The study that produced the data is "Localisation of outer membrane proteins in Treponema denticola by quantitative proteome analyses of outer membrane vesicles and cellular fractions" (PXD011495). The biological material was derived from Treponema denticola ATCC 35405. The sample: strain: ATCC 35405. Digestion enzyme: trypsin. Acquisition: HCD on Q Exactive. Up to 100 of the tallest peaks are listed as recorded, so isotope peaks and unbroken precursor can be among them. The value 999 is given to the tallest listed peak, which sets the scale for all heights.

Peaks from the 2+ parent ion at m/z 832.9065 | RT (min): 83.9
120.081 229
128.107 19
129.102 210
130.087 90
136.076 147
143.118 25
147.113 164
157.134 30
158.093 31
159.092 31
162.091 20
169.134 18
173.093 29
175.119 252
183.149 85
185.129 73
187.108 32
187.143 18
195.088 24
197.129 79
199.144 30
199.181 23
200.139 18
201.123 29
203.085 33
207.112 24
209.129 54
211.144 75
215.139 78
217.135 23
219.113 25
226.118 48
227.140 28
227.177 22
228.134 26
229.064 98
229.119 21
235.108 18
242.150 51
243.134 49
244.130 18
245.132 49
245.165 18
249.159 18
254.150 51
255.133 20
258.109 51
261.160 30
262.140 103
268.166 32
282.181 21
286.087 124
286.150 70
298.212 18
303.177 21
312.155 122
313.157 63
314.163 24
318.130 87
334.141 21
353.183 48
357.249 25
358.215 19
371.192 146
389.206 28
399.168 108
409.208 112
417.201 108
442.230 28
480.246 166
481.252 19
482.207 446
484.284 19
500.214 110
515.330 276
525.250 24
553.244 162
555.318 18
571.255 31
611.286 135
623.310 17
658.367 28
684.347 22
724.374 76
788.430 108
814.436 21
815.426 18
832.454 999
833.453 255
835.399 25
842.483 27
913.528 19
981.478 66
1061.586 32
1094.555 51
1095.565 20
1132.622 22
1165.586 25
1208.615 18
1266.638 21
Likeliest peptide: MD[Dehydrated]GLTALEQIMAFDK 0.90
Mods: dehydration on D2
Chemical formula: C73H117N17O23S2
Bond coverage: 12 of 14
Observed mass: 1663.798 Da
Stretches of unproven order: M1-D2, E8-Q9
Assigned peaks:
482.207,b5-H2O
120.081,Imm-F
129.102,y1-H2O
480.246,y4
147.113,y1
553.244,b6-H2O
371.192,internal-LEQ
611.286,y5
286.087,b3
409.208,y3
500.214,b5
399.168,b4
262.140,y2
229.064,b2
130.087,y1-NH3
724.374,y6
981.478,y8
1094.555,y9
353.183,internal-LEQ-H2O
571.255,b6
442.230,internal-ALEQ
1165.586,y10
835.399,y7-NH3
684.347,b7
1266.638,y11
334.141,internal-AFD
1095.565,y9 isotope
481.252,y4 isotope
244.130,y2-H2O